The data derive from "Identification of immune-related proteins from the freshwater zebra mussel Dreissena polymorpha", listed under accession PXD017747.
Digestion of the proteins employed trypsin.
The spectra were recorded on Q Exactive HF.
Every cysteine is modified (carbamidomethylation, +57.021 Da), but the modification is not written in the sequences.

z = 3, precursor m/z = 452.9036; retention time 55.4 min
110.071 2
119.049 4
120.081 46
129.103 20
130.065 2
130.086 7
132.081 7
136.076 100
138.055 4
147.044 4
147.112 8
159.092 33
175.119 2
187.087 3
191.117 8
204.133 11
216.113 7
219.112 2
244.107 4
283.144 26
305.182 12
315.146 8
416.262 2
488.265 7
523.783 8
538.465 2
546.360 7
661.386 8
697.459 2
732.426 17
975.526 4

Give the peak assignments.
y1 +K at 147.112, y2 +G at 204.133, y3 +T at 305.182, y5 +KI at 546.360, y6 +D at 661.386, y7 +A at 732.426, y9 +GW at 975.526, y9^2 at 488.265, y10^2 +A at 523.783, y1-18 at 129.103, y1-17 at 130.086, a2 at 283.144, int. FA-28 at 191.117, int. GW-28 at 216.113, int. FA at 219.112, int. GW at 244.107, int. AGW at 315.146, immonium F at 120.081, immonium Y at 136.076, immonium W at 159.092

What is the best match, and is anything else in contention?
YFAGWADKITGK [confident]

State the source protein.
Aldehyde dehydrogenase (DPMN_143499, A0A9D4GH85), residues 127 to 138.